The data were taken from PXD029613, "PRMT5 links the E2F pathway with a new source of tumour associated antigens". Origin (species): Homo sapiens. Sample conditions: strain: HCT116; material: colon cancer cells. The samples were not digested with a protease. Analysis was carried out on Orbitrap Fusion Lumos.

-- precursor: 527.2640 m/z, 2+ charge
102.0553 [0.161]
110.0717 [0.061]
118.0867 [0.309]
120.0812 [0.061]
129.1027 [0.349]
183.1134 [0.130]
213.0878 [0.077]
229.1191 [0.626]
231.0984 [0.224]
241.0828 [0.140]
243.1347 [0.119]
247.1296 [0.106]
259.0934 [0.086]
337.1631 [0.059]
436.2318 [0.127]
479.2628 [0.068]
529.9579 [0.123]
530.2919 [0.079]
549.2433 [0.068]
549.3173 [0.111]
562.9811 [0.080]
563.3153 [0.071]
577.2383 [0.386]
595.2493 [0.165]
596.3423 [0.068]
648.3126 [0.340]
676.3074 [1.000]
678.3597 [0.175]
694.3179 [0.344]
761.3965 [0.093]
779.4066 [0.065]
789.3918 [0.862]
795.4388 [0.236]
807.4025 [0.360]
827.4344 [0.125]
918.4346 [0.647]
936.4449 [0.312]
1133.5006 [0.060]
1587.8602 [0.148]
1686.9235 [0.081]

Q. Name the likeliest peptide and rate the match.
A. EEAQHVLEV (99%)

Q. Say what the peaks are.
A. 102.0553 (a1); 110.0717 (imm(H)); 118.0867 (y1); 229.1191 (y2-H2O); 231.0984 (a2); 241.0828 (b2-H2O); 243.1347 (internal LE); 247.1296 (y2); 259.0934 (b2); 337.1631 (internal AQH); 436.2318 (internal AQHV); 479.2628 (internal HVLE); 577.2383 (b5-H2O); 595.2493 (b5); 596.3423 (y5); 676.3074 (b6-H2O); 694.3179 (b6); 779.4066 (a7); 789.3918 (b7-H2O); 795.4388 (y7); 807.4025 (b7); 918.4346 (b8-H2O); 936.4449 (b8)